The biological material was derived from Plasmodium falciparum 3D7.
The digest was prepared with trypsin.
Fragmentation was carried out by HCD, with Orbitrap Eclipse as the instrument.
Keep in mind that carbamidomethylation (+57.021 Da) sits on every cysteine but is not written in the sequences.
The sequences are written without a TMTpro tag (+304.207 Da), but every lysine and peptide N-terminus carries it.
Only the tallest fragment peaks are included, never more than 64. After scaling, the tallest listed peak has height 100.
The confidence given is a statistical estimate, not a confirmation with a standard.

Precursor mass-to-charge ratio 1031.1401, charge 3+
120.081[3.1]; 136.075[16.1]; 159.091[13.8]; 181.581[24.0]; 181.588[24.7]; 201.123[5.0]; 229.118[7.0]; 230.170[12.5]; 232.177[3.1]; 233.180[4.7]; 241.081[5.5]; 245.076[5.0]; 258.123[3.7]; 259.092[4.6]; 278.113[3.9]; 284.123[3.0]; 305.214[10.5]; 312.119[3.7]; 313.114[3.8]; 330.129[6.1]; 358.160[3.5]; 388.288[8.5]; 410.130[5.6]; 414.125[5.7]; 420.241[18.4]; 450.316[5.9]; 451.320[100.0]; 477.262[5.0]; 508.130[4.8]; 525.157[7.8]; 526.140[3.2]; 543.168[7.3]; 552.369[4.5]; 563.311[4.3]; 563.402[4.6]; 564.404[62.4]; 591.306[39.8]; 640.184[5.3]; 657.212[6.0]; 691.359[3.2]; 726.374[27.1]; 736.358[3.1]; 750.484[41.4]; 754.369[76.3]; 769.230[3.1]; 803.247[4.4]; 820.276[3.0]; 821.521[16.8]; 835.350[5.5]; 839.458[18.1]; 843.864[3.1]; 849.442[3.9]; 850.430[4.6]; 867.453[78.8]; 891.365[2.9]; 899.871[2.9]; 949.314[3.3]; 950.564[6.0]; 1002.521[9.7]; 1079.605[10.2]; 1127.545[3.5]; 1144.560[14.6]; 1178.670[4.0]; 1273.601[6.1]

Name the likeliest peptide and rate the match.
DGNYIYNES[Phospho]DNDEVEEAWLK (prob. 0.99)

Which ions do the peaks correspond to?
immonium Y at 136.075, immonium W at 159.091, internal EV-CO at 201.123, internal EV at 229.118, internal EE-H2O at 241.081, internal DE at 245.076, internal AW at 258.123, internal EE at 259.092, internal NY at 278.113, whole tag at 305.214, internal EEA-H2O at 312.119, internal EEA at 330.129, internal EVE at 358.160, b(1) at 420.241, y(1) at 451.320, b(2) at 477.262, a(3) at 563.311, y(2) at 564.404, b(3) at 591.306, a(4) at 726.374, b(4)-H2O at 736.358, y(3) at 750.484, b(4) at 754.369, y(4) at 821.521, a(5) at 839.458, b(5)-H2O at 849.442, b(5)-NH3 at 850.430, b(5) at 867.453, y(5) at 950.564, y(6) at 1079.605, b(7) at 1144.560, y(7) at 1178.670, b(8) at 1273.601

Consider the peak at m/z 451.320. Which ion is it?
m/z 451.320 is identified as y(1), representing the last residue (K), charge 1+.

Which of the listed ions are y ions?
y1, y2, y3, y4, y5, y6 and y7.

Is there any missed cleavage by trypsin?
None were missed.